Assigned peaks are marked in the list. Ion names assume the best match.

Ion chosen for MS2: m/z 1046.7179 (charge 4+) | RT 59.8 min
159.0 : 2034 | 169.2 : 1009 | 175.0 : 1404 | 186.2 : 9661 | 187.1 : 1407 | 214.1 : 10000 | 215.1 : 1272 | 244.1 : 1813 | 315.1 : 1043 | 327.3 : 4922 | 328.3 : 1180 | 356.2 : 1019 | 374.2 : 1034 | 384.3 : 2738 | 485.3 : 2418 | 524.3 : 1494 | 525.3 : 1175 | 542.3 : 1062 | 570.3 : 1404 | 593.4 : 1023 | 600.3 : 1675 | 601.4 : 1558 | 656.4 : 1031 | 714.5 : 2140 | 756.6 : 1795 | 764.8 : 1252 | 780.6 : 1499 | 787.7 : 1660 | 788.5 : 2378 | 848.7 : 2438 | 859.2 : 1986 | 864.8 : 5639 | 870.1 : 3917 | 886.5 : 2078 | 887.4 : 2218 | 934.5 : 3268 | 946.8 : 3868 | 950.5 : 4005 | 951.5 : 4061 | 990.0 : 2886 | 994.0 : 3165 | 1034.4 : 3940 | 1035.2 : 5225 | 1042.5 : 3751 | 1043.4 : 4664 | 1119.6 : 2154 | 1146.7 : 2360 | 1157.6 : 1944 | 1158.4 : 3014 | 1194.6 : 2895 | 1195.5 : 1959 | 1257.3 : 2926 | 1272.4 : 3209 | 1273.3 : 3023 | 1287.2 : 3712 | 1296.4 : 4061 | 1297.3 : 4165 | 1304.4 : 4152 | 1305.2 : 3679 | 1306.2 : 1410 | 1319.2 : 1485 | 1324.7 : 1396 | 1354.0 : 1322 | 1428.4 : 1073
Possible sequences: none found
Measured neutral mass: 4182.842 Da

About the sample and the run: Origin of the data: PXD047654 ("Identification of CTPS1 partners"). The biological source of the sample is Homo sapiens. Conditions of this sample: strain: HEK293T; material: cells; extract: GFP-Trap immunoprecipitate, on-bead tryptic digest. The proteins were cleaved with trypsin. How were the spectra acquired? On Orbitrap Fusion, using HCD. Expect fragment mass errors of up to 0.5 m/z.